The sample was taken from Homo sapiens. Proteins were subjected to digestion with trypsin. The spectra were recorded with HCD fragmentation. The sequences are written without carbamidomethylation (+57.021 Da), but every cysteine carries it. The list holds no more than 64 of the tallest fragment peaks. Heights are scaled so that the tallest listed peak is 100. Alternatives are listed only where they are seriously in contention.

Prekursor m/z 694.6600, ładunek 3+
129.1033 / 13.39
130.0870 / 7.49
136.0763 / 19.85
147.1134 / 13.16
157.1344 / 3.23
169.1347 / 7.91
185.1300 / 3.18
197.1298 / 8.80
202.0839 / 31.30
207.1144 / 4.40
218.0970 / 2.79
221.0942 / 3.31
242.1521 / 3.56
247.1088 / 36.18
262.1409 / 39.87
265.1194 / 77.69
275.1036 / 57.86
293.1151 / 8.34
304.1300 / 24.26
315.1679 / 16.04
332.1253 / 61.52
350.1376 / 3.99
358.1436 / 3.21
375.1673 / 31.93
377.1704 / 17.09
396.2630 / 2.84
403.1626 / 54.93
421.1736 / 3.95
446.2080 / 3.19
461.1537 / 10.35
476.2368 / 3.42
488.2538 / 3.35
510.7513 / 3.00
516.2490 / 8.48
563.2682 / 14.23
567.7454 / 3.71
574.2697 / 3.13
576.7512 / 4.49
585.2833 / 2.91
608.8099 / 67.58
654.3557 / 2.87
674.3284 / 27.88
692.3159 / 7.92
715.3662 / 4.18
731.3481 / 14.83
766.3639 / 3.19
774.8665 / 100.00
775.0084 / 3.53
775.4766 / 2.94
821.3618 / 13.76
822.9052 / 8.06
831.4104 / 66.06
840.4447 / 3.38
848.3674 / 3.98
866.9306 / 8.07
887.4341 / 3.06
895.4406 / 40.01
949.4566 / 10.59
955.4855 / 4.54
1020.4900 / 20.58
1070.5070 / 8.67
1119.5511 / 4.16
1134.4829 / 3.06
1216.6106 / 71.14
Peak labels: {"y14^2+": 774.8665, "a2": 265.1194, "y11": 1216.6106, "y11^2+": 608.8099, "y15^2+": 831.4104, "b3-H2O": 332.1253, "b2-H2O": 275.1036, "b4-H2O": 403.1626, "y17^2+": 895.4406, "y2": 262.1409, "int SN": 202.0839, "y12^2+": 674.3284, "y9": 1020.4900, "immonium Y": 136.0763, "y3": 377.1704, "int LSN": 315.1679, "y13^2+": 731.3481, "y5": 563.2682, "y7": 821.3618, "y1-H2O": 129.1033, "y1": 147.1134, "y8": 949.4566, "int PV": 197.1298, "b5-H2O": 516.2490, "b2": 293.1151, "y16^2+": 866.9306, "y15-NH3^2+": 822.9052, "y6": 692.3159, "int PV-CO": 169.1347, "y1-NH3": 130.0870, "y10": 1119.5511, "b3": 350.1376, "b8-H2O": 848.3674, "b4": 421.1736, "int GAL": 242.1521, "y4": 476.2368, "int YG": 221.0942, "int AL-CO": 157.1344, "int LSNM": 446.2080, "y14-NH3^2+": 766.3639, "int AL": 185.1300, "y9^2+": 510.7513, "int PVAK": 396.2630}
Peptide call: EYGALSNMPVAKEESVDDK (very likely, 90%)
Monoisotopic mass: 2080.9623 Da; Share of listed intensity explained: 85%; Bonds covered: 17 of 18; Taxon: Homo sapiens